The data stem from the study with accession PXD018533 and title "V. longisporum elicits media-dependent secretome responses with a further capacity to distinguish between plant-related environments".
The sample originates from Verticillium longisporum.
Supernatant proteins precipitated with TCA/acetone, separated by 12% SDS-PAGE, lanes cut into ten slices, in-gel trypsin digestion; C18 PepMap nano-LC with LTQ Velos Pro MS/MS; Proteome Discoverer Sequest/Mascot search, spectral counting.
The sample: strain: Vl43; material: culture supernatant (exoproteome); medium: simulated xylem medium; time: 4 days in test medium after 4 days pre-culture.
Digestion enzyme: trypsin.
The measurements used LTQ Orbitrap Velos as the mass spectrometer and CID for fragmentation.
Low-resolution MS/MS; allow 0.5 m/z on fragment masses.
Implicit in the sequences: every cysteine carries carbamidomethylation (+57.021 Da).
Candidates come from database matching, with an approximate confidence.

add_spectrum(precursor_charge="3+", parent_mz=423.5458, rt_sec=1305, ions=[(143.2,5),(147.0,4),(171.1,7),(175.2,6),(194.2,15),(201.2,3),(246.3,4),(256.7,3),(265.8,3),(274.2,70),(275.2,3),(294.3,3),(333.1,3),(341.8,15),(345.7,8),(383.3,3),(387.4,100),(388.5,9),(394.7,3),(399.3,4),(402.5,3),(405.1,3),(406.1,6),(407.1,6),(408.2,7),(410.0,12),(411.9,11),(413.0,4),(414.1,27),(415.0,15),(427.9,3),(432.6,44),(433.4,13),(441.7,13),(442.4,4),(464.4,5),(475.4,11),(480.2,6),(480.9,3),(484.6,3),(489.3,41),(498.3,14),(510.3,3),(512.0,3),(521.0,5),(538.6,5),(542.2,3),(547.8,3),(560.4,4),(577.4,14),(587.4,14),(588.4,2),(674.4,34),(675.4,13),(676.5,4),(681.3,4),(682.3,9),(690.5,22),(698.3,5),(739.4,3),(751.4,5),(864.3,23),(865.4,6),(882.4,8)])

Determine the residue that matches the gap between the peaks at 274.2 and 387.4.
Gap: 113.2 | Match: leucine or isoleucine (L/I) | Residue mass: 113.1

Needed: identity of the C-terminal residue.
Arginine, symbol R.

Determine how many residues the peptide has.
Residue count: 11.

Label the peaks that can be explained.
175.2: y1, 194.2: y3++, 201.2: a2, 265.8: y4++, 274.2: y2, 294.3: y5++, 341.8: b6++, 387.4: y3, 388.5: y3 iso1, 432.6: b8-H2O++, 441.7: b8++, 480.2: b4, 489.3: b9-H2O++, 498.3: b9++, 521.0: y9++, 547.8: b10++, 577.4: y10++, 587.4: y5, 588.4: y5 iso1, 682.3: b6, 739.4: b7, 882.4: b8

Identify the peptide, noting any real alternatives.
DIHNSDGE[Methyl]IVR (0.90)

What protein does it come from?
Glycoside hydrolase family 5 domain-containing protein (BN1723_012490, A0A0G4LIH6), residues 37 to 47; number of other genes with the same peptide: 4.